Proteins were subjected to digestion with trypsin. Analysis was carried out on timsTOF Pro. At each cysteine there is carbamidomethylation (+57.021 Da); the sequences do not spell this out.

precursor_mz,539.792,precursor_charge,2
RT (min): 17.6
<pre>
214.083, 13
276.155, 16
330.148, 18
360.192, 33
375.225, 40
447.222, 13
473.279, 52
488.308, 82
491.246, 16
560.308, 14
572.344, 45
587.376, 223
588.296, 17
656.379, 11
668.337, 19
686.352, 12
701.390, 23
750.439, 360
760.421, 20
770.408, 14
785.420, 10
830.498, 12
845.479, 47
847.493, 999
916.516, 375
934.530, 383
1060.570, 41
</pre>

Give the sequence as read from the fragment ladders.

The precursor appears at m/z 539.792 with charge 2+; its neutral mass is 1077.569 Da.

y fragments, read from the C-terminus, starting with one water and one proton (19.018):
y2 276.155: +257.137 = a gap, perhaps E + K, or R + T
y3 375.225: +99.070 = V
y4 488.308: +113.083 = L/I
y5 587.376: +99.068 = V
y6 750.439: +163.063 = Y
y7 847.493: +97.054 = P
y8 934.530: +87.037 = S
How far from the last y ion to MH+? 144.05 = a gap, perhaps G + S

So far the sequence reads [144.05]SPYVLV[257.137], with masses in place of the unread parts. L stands for leucine or isoleucine, which have the same mass.

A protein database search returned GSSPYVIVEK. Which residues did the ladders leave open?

- GS: calculated 144.053, observed 144.05
- EK: calculated 257.138, observed 257.137
Calculated mass 1077.571 Da; observed 1077.569 Da.

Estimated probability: 0.99
What each peak is:
- b3-H2O, 214.083
- y2, 276.155
- internal-PYV, 360.192
- y3, 375.225
- internal-SPYV, 447.222
- internal-PYVI, 473.279
- y4, 488.308
- internal-PYVIV, 572.344
- y5, 587.376
- b7-H2O, 686.352
- internal-PYVIVE, 701.390
- y6, 750.439
- b8-H2O, 785.420
- y7, 847.493
- y8-H2O, 916.516
- y8, 934.530